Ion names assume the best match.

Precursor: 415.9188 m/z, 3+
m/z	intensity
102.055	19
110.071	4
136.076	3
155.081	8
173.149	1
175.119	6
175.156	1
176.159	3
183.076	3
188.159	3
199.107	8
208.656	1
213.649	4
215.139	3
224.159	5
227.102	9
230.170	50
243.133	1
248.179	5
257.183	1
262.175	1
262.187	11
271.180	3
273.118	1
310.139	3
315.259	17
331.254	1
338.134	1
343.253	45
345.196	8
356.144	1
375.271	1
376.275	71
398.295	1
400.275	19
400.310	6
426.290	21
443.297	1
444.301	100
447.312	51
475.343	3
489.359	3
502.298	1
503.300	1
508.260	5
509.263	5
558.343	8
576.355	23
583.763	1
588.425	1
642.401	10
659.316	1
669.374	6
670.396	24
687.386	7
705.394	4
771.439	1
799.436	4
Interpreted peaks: 376.275 y1 +K(tmt) | 447.312 y2 +A | 224.159 y2 2+ | 576.355 y3 +E | 705.394 y4 +E | 343.253 b1 +(tmt)-I | 444.301 b2 +T | 670.396 b4 +PE | 799.436 b5 +E | 558.343 y3-H2O | 687.386 y4-H2O | 426.290 b2-H2O | 315.259 a1 | 642.401 a4 | 771.439 a5 | 199.107 internal-TP | 227.102 internal-PE | 338.134 internal-PEE-H2O | 356.144 internal-PEE | 102.055 Imm-E | 230.170 cleaved tag
First choice: (tmt)-ITPEEAK(tmt)
Reliability: near certain
Mods: a TMT 6/10/11-plex tag on the N-terminus and a TMT 6/10/11-plex tag on K7
Formula: C50[13C]8H98N10[15N]2O17
Calculated monoisotopic mass: 1244.7382 Da
Bonds covered: 6 of 6
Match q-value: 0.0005

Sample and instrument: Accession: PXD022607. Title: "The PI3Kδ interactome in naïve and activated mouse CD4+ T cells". The analysed material came from Mus musculus. Sample conditions: material: CD4+ T cell blasts; extract: streptavidin affinity purification; mixed: p110δ-AviTag vs control pull-down, unstimulated vs TCR-stimulated. Proteolytic enzyme: trypsin. Instrument: Q Exactive Plus (fragmentation by HCD).